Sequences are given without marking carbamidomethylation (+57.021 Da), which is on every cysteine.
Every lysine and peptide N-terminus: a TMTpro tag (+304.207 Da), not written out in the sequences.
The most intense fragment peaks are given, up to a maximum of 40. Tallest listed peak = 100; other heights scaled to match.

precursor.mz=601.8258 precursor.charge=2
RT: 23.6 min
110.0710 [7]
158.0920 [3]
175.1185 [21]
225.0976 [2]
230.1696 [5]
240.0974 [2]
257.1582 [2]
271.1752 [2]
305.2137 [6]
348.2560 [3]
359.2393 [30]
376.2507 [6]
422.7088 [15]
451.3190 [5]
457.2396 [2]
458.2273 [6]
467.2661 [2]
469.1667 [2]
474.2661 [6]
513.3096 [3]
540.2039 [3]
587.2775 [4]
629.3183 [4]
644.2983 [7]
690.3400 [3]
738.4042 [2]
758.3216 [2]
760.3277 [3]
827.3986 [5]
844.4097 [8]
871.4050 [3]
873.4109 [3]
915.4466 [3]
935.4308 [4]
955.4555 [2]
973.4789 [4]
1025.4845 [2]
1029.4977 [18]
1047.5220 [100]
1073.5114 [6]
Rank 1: AHSEDAIR
Conf.: 99%
Elemental formula: C44[13C]7H84N14[15N]2O17 | Explained intensity: 42% | Protein's organism: Mus musculus
Marked peaks: y3 (359.2393) | y1 (175.1185) | b5++ (422.7088) | b5 (844.4097) | H immonium (110.0710) | b1 (376.2507) | y4 (474.2661) | whole tag (305.2137) | b6++ (458.2273) | y7 (827.3986) | y6 (690.3400) | b2 (513.3096) | y1-NH3 (158.0920) | b6 (915.4466) | a1 (348.2560) | internal-HSED (469.1667) | y2-NH3 (271.1752) | y4-NH3 (457.2396)

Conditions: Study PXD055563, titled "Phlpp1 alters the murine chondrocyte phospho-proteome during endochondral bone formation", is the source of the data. The sample analysed here came from Mus musculus. Experimental condition: material: chondrocytes; extract: total protein (unenriched); fraction: 11. Protease used: trypsin. Data were collected on Orbitrap Fusion Lumos.